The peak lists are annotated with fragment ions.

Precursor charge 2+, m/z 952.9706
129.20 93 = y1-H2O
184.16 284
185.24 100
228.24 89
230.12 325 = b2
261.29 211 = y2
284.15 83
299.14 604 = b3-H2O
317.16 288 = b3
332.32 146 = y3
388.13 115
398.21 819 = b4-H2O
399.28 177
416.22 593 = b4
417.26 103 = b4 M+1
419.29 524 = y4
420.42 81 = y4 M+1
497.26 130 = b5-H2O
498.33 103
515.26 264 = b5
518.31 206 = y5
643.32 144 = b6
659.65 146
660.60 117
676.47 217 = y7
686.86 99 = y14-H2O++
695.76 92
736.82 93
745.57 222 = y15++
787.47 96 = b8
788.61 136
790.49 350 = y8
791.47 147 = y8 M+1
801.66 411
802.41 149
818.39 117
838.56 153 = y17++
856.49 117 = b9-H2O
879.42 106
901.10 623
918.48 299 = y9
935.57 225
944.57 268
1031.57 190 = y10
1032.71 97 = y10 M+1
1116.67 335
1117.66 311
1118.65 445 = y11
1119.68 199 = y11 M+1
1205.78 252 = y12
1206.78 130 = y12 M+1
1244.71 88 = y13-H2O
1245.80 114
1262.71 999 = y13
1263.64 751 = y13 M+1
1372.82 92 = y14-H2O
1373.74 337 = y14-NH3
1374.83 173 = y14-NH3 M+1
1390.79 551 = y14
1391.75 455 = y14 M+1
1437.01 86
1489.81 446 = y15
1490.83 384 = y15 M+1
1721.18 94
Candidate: NDSVVQGSSLQNGTVSANK (almost certain, 99%)
Elemental formula: C76H129N25O32
Calculated mass: 1903.9235 Da
Precursor error: +1.6 ppm
Bond coverage: 15 of 18
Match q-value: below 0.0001
Measured neutral mass: 1903.927 Da
Residues the ladder does not order: N1-D2, G13-T14, N18-K19

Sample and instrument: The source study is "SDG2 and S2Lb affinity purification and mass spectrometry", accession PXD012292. Derived from Arabidopsis thaliana. Protease for the digest: trypsin. Data were collected on Orbitrap Fusion. The fragment scans are low resolution (about ±0.5 m/z).